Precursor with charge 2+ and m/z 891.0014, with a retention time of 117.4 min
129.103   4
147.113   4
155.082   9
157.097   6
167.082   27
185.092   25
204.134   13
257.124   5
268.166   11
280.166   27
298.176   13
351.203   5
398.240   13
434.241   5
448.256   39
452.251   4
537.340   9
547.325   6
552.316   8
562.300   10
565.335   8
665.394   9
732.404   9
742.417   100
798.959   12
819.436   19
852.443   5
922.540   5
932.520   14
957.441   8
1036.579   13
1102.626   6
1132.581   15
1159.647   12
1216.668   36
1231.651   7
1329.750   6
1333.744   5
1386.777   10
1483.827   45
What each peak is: 147.11 is y1+ +K | 204.13 is y2+ +G | 351.20 is y3+ +F | 448.26 is y4+ +P | 562.30 is y5+ +N | 732.40 is y7+ +GL | 819.44 is y8+ +S | 932.52 is y9+ +L | 1102.63 is y11+ +GL | 1159.65 is y12+ +G | 1216.67 is y13+ +G | 1329.75 is y14+ +L | 1386.78 is y15+ +G | 1483.83 is y16+ +P | 742.42 is y16++ | 798.96 is y17++ +L | 185.09 is b2+ +PS | 298.18 is b3+ +L | 452.25 is b5+ +PG | 565.34 is b6+ +L | 1333.74 is b15+ | 129.10 is y1-H2O+ | 167.08 is b2-H2O+ | 280.17 is b3-H2O+ | 434.24 is b5-H2O+ | 547.33 is b6-H2O+ | 157.10 is a2+ | 537.34 is a6+ | 155.08 is int(PG) | 268.17 is int(LPG)
Candidates, best first:
#1 PSLPGLGGGLLSGLNPFGK (prob. 0.99)
Modified residues: none
Molecular formula: C82H133N21O23
Monoisotopic mass: 1779.9883 Da
Intensity explained: 85%
Cleavages seen: 15 of 18
Residues the ladder does not order: P1-S2, G9-L10, G13-L14

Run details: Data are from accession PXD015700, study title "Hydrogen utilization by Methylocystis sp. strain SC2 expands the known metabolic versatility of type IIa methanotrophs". The sample was prepared from Methylocystis hydrogenophila. The study tests whether the type IIa methanotroph Methylocystis sp. strain SC2 can use hydrogen together with methane to raise biomass and protein yield. Cultures were grown at different CH4/O2 ratios with or without added H2, and their proteomes were compared by label-free proteomics. The sample: strain: SC2; material: cells. Digest: trypsin. Acquired on Q Exactive.